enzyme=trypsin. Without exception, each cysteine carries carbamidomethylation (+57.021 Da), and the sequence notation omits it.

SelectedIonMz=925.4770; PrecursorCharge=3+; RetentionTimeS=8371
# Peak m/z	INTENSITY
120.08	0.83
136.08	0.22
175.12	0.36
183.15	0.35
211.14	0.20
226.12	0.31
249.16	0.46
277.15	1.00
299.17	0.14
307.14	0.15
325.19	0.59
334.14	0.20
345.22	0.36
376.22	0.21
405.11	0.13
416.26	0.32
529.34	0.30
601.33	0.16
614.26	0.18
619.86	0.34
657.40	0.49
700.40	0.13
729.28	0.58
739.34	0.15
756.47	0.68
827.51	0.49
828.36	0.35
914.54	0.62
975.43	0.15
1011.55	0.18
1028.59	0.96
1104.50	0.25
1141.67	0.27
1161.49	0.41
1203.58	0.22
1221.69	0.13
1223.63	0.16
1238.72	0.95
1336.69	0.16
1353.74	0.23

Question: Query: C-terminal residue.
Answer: Arginine (R)

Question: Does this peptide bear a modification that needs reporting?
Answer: None to report.

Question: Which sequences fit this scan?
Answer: IYVPQVCEDVFADPLNSAVQLAGLR
Chance of being right: 0.99

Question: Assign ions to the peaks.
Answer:
- 175.12: y1
- 345.22: y3
- 416.26: y4
- 529.34: y5
- 657.40: y6
- 756.47: y7
- 827.51: y8
- 914.54: y9
- 1028.59: y10
- 1141.67: y11
- 1238.72: y12
- 619.86: y12++
- 1353.74: y13
- 277.15: b2
- 376.22: b3
- 601.33: b5
- 700.40: b6
- 1104.50: b9
- 1203.58: b10
- 1011.55: y10-NH3
- 1221.69: y12-NH3
- 249.16: a2
- 183.15: int PL-CO
- 211.14: int PL
- 226.12: int PQ
- 299.17: int AVQ
- 325.19: int VPQ
- 405.11: int CED
- 614.26: int PQVCE
- 729.28: int PQVCED
- 120.08: imm(F)
- 136.08: imm(Y)